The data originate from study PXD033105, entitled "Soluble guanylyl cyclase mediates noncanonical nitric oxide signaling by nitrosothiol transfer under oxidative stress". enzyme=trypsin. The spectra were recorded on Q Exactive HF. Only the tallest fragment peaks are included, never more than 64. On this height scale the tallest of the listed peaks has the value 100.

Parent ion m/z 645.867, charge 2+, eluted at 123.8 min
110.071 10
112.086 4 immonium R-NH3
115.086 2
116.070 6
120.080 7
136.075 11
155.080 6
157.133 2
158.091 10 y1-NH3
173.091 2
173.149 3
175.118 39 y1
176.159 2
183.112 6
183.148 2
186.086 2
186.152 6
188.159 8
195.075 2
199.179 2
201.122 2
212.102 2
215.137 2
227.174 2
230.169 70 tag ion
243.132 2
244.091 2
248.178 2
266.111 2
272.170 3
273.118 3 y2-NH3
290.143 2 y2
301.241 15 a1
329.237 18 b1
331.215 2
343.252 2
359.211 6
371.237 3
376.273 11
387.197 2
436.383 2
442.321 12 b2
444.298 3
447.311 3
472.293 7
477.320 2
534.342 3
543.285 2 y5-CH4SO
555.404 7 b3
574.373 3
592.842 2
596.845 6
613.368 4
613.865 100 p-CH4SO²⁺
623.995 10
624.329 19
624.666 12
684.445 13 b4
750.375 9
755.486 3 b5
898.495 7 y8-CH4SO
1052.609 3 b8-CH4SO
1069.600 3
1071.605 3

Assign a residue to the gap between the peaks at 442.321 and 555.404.
For a gap of 113.083, the match is leucine or isoleucine (L/I), with residue mass 113.084.

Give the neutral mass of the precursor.
First m/z − 1.00728, then × 2: 1289.719 Da.

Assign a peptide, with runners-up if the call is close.
(tmt)-VLIEAM(ox)VDR
Confidence: 99%
Other contenders: none

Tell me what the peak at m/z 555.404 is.
The m/z 555.404 peak is b3, meaning the first 3 residues (VLI), charge 1+.